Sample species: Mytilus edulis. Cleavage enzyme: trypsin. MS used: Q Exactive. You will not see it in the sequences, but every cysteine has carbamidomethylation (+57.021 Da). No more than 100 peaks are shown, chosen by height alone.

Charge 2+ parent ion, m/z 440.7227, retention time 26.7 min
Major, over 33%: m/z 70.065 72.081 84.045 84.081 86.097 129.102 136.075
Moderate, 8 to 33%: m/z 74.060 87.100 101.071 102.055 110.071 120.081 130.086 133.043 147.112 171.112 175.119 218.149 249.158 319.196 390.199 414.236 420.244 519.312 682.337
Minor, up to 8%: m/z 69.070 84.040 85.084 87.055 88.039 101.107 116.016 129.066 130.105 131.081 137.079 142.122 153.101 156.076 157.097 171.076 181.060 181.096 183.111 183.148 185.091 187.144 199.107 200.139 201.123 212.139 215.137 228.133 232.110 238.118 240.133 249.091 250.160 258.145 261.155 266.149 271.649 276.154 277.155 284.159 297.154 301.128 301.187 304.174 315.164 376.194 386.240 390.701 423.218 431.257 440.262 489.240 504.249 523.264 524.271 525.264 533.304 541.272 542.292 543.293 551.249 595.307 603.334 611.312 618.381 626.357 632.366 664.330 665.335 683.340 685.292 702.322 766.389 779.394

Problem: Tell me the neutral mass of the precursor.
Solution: Neutral mass: 879.431 Da; formula: (m/z − 1.00728) × 2.

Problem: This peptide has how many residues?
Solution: It contains 8 residues.

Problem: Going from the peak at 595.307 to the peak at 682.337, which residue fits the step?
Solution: The separation is 87.030, consistent with serine (S) at residue mass 87.032.

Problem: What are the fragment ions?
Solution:
| m/z | ion |
|---|---|
| 147.112 | y1 |
| 276.154 | y2 |
| 423.218 | y3 |
| 524.271 | y4 |
| 595.307 | y5 |
| 682.337 | y6 |
| 779.394 | y7 |
| 390.199 | y7²⁺ |
| 199.107 | b2 |
| 129.102 | y1-H2O |
| 130.086 | y1-NH3 |
| 664.330 | y6-H2O |
| 181.096 | b2-H2O |
| 74.060 | a1 |
| 171.112 | a2 |
| 258.145 | a3 |
| 70.065 | imm. P |
| 84.045 | imm. E-H2O |
| 84.081 | imm. K-NH3 |
| 101.107 | imm. K |
| 102.055 | imm. E |
| 120.081 | imm. F |
| 85.084 | imm. K-NH3 13C |
| 130.105 | y1-H2O 13C |
| 390.701 | y7²⁺ 13C |
| 665.335 | y6-H2O 13C |
| 683.340 | y6 13C |

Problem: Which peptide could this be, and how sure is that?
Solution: TPSATFEK
Chance of being right: 0.99

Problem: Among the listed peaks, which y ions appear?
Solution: y1, y2, y3, y4, y5, y6 and y7.

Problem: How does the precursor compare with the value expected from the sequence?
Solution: The mass error is -3.3 ppm, as the calculated m/z is 440.7242.

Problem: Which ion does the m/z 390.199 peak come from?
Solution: At m/z 390.199 the ion is y7²⁺, which denotes the last 7 residues (PSATFEK), charge 2+.